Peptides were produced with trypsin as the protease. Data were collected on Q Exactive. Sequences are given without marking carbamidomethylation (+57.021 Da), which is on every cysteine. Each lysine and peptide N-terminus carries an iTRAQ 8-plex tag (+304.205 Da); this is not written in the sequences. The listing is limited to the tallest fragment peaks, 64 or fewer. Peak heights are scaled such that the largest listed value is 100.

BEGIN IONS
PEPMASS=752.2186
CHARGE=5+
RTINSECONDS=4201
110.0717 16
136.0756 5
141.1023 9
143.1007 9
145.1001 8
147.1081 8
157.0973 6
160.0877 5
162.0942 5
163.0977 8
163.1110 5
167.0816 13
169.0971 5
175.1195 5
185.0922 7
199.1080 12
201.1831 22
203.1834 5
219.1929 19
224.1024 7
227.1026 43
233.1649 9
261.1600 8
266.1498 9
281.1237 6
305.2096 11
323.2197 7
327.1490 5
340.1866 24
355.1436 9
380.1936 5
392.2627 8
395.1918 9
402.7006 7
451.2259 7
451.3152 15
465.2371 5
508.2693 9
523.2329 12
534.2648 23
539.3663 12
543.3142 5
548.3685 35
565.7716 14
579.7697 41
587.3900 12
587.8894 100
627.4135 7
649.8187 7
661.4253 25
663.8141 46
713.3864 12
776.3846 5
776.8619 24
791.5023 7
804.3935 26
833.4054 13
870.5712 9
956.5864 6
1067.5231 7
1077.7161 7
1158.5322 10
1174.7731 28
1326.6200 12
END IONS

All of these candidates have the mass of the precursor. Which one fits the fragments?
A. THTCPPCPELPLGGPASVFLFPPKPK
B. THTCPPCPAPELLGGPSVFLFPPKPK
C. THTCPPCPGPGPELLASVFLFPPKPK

The answer is B. The b and y ions that match come to 15 for A, 19 for B and 15 for C.

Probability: 99%
Assignments: y1+ +K (451.32) | y2+ +P (548.37) | y4+ +PK (1077.72) | y4++ (539.37) | y5+ +P (1174.77) | y5++ (587.89) | y5+++ (392.26) | y6++ +F (661.43) | y8++ +FL (791.50) | b2+ +TH (543.31) | b4+ +TC (804.39) | b4++ (402.70) | b5++ +P (451.23) | b7+ +PC (1158.53) | b7++ (579.77) | b9+ +PA (1326.62) | b9++ (663.81) | b11++ +PE (776.86) | b12++ +L (833.41) | PA-CO internal (141.10) | PS-CO internal (157.10) | PS-H2O internal (167.08) | PA internal (169.10) | PS internal (185.09) | PE-CO internal (199.11) | PE internal (227.10) | FL-CO internal (233.16) | FL internal (261.16) | PAP internal (266.15) | PEL internal (340.19) | CPP internal (355.14) | PAPE internal (395.19) | PPCPA internal (523.23) | PPK internal (627.41) | imm(H) (110.07) | tag ion (305.21)